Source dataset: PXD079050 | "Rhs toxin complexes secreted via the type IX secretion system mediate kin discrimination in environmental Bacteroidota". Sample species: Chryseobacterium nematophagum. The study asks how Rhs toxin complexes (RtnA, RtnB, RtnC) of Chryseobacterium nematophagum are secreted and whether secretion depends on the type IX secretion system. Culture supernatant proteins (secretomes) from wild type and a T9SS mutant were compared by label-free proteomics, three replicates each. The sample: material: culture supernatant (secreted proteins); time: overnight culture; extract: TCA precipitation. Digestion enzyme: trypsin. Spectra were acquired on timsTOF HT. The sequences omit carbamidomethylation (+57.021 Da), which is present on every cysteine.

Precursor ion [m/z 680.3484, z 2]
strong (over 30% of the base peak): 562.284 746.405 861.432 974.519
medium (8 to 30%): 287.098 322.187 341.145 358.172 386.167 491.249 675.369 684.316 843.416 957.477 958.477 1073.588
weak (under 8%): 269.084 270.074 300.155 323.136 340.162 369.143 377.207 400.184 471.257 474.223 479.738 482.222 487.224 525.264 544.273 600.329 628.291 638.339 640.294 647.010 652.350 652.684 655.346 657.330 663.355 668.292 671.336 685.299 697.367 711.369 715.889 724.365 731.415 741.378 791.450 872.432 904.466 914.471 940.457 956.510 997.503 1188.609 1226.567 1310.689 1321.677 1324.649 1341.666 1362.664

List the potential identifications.
GNDVIDAIANTEK, secure, 99%

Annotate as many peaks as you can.
269.08  b3-18
270.07  b3-17
287.10  b3
300.16  int. IDA
358.17  a4
369.14  b4-17
377.21  y3
386.17  b4
474.22  y4-17
482.22  b5-17
491.25  y4
544.27  y5-18
562.28  y5
668.29  b7-17
671.34  precursor-18^2
675.37  y6
746.41  y7
843.42  y8-18
861.43  y8
956.51  y9-18
974.52  y9
1073.59  y10
1188.61  y11